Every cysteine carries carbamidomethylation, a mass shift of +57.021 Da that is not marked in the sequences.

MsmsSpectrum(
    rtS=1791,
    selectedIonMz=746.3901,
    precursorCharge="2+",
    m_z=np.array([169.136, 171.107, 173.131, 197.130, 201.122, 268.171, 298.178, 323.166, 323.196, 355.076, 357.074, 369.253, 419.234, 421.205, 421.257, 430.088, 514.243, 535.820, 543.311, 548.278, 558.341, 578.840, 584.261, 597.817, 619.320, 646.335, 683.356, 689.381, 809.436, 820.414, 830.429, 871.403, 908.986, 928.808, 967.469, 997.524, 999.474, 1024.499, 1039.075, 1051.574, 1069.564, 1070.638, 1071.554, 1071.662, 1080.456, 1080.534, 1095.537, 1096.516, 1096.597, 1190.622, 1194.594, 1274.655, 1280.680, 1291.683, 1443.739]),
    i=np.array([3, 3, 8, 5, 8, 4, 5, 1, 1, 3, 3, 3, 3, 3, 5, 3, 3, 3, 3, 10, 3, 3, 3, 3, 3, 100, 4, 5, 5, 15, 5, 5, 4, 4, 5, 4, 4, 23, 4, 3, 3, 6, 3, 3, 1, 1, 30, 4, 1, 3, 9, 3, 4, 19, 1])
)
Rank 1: SLPVAGFHFDFVR
Assignment confidence: confident, 99%
Modifications: none | Chemical formula: C72H102N18O17 | Error: -0.9 ppm | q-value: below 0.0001
Assigned peaks: 169.136 int PV-CO, 173.131 a2, 197.130 int PV, 201.122 b2, 298.178 b3, 421.257 y3, 548.278 y9++, 597.817 y10++, 646.335 y11++, 683.356 y5, 809.436 b8, 820.414 y6, 967.469 y7, 1024.499 y8, 1095.537 y9, 1194.594 y10, 1274.655 y11-NH3, 1291.683 y11

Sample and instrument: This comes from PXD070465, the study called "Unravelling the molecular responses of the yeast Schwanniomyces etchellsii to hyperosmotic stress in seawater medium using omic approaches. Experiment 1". The sample: organism: Schwanniomyces etchellsii; strain: CECT 11406; material: yeast cells. Cleavage enzyme: trypsin. The measurements were made on TripleTOF 6600+.